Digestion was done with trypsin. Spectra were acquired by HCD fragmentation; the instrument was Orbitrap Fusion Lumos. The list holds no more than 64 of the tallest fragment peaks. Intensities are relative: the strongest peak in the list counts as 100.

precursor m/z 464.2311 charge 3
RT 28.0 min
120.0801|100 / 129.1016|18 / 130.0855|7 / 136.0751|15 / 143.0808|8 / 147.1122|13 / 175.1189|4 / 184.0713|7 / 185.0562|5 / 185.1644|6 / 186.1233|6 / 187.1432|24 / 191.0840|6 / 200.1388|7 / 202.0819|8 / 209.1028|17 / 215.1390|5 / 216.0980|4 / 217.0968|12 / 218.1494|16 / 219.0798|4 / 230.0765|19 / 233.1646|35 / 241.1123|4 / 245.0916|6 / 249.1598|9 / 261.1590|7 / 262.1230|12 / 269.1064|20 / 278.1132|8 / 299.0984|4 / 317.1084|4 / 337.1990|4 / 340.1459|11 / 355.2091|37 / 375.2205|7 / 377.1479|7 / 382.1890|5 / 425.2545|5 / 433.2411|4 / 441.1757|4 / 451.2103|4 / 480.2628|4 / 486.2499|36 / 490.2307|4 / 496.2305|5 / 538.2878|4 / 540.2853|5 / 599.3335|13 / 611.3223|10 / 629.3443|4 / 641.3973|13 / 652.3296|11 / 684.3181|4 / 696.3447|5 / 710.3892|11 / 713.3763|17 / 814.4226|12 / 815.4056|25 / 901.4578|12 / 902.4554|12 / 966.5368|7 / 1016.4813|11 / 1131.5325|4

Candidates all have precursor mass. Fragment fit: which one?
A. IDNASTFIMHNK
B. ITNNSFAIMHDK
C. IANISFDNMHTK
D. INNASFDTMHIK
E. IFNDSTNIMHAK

Option E, IFNDSTNIMHAK. How many b and y ions does each candidate match? 2 for A, 2 for B, 1 for C, 2 for D and 11 for E.

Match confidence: 99%
Interpreted peaks:
- 120.0801: F immonium
- 129.1016: y1-H2O
- 130.0855: y1-NH3
- 147.1122: y1
- 200.1388: y2-H2O
- 202.0819: internal-ND-CO
- 209.1028: internal-HA
- 216.0980: internal-TN
- 218.1494: y2
- 230.0765: internal-ND
- 233.1646: a2
- 241.1123: internal-MH-CO
- 261.1590: b2
- 269.1064: internal-MH
- 299.0984: internal-NDS-H2O
- 317.1084: internal-NDS
- 337.1990: y3-H2O
- 340.1459: internal-MHA
- 355.2091: y3
- 377.1479: internal-FND
- 382.1890: internal-IMH
- 486.2499: y4
- 490.2307: b4
- 496.2305: internal-NIMH
- 599.3335: y5
- 696.3447: y6-NH3
- 713.3763: y6
- 814.4226: y7
- 901.4578: y8
- 902.4554: y8 iso1
- 1016.4813: y9